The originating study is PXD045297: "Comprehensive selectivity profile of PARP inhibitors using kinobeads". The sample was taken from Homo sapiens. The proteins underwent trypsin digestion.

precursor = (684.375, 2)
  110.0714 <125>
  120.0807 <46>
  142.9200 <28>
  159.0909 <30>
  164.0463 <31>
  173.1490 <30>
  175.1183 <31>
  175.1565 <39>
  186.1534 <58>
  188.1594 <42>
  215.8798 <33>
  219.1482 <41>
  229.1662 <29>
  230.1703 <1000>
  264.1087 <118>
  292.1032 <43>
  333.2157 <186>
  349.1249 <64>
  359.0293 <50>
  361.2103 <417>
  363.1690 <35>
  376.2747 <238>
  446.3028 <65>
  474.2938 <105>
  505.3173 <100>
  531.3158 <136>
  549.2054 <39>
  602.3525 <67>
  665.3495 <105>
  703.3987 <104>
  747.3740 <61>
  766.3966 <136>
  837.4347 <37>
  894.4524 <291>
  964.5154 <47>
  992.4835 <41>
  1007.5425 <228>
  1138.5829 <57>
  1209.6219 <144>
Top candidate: [+229.1629]-MLGATC[+57.0215]EK[+229.1629]
Certainty: 99%
PTMs: a TMT 6/10/11-plex tag on the N-terminus, carbamidomethylation on C6 and a TMT 6/10/11-plex tag on K8; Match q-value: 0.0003; Source protein: Mitogen-activated protein kinase kinase kinase 1 (MAP3K1, Q13233); Position in protein: 1309-1316; Precursor neutral mass: 1366.735 Da
Assignments: [(230.1703, "tag ion"), (333.2157, "a1"), (361.2103, "b1"), (376.2747, "y1"), (446.3028, "a2"), (474.2938, "b2"), (505.3173, "y2"), (531.3158, "b3"), (602.3525, "b4"), (665.3495, "y3"), (703.3987, "b5"), (766.3966, "y4"), (837.4347, "y5"), (894.4524, "y6"), (992.4835, "b7"), (1007.5425, "y7")]